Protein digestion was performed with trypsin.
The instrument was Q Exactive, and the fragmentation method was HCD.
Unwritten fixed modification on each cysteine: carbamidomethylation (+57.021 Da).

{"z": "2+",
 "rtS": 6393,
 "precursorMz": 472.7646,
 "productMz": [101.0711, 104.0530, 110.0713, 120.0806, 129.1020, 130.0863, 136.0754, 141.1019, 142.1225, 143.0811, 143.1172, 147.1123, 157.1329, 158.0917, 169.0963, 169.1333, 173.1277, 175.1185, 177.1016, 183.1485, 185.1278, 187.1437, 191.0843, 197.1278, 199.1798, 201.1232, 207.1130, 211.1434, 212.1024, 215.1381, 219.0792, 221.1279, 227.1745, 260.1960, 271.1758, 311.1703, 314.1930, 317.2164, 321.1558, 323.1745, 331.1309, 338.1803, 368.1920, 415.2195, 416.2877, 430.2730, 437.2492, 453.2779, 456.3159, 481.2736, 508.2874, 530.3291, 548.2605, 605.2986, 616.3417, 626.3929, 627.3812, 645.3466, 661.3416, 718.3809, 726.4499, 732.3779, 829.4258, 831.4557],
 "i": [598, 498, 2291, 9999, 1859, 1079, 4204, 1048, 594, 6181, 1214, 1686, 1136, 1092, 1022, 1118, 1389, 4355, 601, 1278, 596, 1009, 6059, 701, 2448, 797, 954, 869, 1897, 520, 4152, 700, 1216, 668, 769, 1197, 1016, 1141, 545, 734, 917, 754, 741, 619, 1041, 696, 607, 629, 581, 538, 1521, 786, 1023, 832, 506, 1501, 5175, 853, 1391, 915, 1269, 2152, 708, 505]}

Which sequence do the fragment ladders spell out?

The uncharged mass of the precursor at m/z 472.7646 (2+) is 943.515 Da.

From the C-terminus, the y series, with water plus one proton (19.018) as its origin:
y1 147.1123: +128.0945 = K
y2 260.1960: +113.0837 = L/I
y3 317.2164: +57.0204 = G
y4 416.2877: +99.0713 = V
y5 530.3291: +114.0414 = N
y6 627.3812: +97.0521 = P
y7 726.4499: +99.0687 = V
Between the last y ion and the whole peptide (MH+): 218.07 = tentatively A + M(+15.99), or M + S, order unknown

So far the sequence reads <218.07>VPNVGLK, with masses in place of the unread parts. L = Leu or Ile.

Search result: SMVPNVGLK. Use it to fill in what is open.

The gap of 218.07 is SM, calculated 218.073.
The peptide's calculated mass is 943.516 Da.

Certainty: 99%
What each peak is: immonium M = 104.0530; y1-H2O = 129.1020; y1-NH3 = 130.0863; y1 = 147.1123; a2 = 191.0843; b2 = 219.0792; y2 = 260.1960; internal VPN = 311.1703; y6 2+ = 314.1930; y3 = 317.2164; internal PNVG = 368.1920; y4 = 416.2877; internal PNVGL = 481.2736; y5 = 530.3291; y6 = 627.3812; y7 = 726.4499